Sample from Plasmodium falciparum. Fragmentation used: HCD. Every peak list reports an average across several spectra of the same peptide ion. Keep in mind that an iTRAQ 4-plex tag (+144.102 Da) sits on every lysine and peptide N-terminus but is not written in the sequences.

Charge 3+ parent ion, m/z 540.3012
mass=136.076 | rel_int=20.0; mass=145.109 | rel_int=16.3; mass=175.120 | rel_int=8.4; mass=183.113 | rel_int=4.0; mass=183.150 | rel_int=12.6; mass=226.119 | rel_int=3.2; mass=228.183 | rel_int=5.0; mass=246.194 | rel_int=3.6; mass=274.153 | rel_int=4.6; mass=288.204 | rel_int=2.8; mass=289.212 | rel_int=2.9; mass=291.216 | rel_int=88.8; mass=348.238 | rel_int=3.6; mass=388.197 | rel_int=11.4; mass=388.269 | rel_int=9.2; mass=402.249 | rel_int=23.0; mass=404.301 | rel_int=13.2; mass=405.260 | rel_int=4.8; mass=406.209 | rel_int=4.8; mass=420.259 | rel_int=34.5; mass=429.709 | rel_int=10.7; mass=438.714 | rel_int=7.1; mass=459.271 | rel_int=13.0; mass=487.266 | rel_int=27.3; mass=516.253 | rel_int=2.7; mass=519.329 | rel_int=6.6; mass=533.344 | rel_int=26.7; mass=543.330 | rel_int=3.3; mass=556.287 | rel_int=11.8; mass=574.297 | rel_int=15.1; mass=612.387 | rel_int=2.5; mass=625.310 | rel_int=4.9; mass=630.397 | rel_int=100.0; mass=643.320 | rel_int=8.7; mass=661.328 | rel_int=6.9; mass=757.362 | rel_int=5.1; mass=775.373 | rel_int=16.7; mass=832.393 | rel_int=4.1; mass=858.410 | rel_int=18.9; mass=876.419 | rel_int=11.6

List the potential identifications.
ENVSSNTLPLEK
Match confidence: 0.99

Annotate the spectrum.
145.109 intact tag, 274.153 b1, 291.216 y1, 388.197 b2, 402.249 y2-H2O, 420.259 y2, 459.271 a3, 487.266 b3, 533.344 y3, 556.287 b4-H2O, 574.297 b4, 612.387 y4-H2O, 630.397 y4, 643.320 b5-H2O, 661.328 b5, 757.362 b6-H2O, 775.373 b6, 858.410 b7-H2O, 876.419 b7

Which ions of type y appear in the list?
y1, y2, y3 and y4.

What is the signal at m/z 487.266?
The peak at m/z 487.266 comes from b3, that is, the first 3 residues (ENV), charge 1+.

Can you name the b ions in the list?
b1, b2, b3, b4, b5, b6 and b7.